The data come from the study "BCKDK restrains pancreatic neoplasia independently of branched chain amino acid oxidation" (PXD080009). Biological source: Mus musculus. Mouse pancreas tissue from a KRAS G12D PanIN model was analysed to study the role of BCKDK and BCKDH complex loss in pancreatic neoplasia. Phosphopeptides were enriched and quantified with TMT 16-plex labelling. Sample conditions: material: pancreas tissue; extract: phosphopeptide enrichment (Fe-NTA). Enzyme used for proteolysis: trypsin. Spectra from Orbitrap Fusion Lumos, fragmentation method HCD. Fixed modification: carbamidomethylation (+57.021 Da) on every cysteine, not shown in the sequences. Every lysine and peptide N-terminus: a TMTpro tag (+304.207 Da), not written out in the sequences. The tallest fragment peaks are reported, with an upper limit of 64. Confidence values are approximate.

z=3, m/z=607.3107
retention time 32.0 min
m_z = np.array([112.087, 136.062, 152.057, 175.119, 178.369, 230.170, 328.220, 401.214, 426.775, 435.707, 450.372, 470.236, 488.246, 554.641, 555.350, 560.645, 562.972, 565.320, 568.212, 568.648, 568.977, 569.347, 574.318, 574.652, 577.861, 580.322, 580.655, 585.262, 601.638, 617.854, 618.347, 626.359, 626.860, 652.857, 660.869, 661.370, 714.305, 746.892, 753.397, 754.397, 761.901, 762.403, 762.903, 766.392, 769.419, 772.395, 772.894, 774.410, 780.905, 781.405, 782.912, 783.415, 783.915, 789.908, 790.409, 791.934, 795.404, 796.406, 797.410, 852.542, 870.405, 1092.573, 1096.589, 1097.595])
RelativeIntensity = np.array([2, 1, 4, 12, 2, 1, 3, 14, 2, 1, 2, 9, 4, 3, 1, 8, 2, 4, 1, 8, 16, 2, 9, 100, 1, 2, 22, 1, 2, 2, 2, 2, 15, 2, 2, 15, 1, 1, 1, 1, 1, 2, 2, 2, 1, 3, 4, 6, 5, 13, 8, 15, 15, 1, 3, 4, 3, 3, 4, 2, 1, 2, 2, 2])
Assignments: y1 175.119; y3 401.214; y4 568.212; b2 852.542; b2^2+ 426.775; b4^2+ 569.347; b5^2+ 626.860; y4-H3PO4 470.236; y5-H3PO4 585.262; y6-H3PO4 714.305; y7-H3PO4 870.405; y7-H3PO4^2+ 435.707; b5-H2O^2+ 617.854; b5-NH3^2+ 618.347; b6-H3PO4^2+ 661.370; precursor-H3PO4^3+ 574.652; precursor-NH3^3+ 601.638; imm(R-NH3) 112.087
Putative peptide: KDREDS[Phospho]PER
How sure: secure, 99%
Modifications: phosphorylation on S6; Monoisotopic mass: 1818.9122 Da; Mass error: -1.1 ppm; Backbone bonds with an ion: 5 of 8; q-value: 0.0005; Species: Mus musculus; Stretches of unproven order: K1-D2, R3-E4, P7-E8